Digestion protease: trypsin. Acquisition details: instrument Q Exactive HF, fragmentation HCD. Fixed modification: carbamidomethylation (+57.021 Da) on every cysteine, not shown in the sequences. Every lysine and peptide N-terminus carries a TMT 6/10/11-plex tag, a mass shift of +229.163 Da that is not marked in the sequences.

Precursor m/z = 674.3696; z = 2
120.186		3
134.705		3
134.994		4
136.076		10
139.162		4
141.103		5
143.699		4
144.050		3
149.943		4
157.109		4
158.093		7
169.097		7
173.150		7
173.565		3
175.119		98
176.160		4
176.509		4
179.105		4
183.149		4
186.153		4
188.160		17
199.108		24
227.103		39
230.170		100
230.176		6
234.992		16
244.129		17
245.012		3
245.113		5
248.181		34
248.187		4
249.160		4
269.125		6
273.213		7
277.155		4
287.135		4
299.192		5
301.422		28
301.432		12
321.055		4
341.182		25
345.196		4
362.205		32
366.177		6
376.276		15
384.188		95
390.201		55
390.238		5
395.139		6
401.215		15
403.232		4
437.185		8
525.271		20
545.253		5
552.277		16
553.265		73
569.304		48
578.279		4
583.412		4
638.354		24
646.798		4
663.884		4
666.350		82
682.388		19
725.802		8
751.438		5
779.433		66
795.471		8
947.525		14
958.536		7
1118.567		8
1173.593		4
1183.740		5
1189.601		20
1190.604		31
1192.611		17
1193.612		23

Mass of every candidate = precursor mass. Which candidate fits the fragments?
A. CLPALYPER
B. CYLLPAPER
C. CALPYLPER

Best fit: B

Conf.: 99%
Matched peaks:
* 175.119 = y1
* 401.215 = y3
* 569.304 = y5
* 682.388 = y6
* 795.471 = y7
* 958.536 = y8
* 390.201 = b1
* 553.265 = b2
* 666.350 = b3
* 779.433 = b4
* 947.525 = b6
* 157.109 = y1-H2O
* 158.093 = y1-NH3
* 287.135 = y2-NH3
* 384.188 = y3-NH3
* 552.277 = y5-NH3
* 362.205 = a1
* 525.271 = a2
* 638.354 = a3
* 751.438 = a4
* 141.103 = internal PA-CO
* 169.097 = internal PA
* 199.108 = internal PE-CO
* 227.103 = internal PE
* 249.160 = internal YL-CO
* 277.155 = internal YL
* 390.238 = internal YLL
* 136.076 = imm Y
* 230.170 = intact tag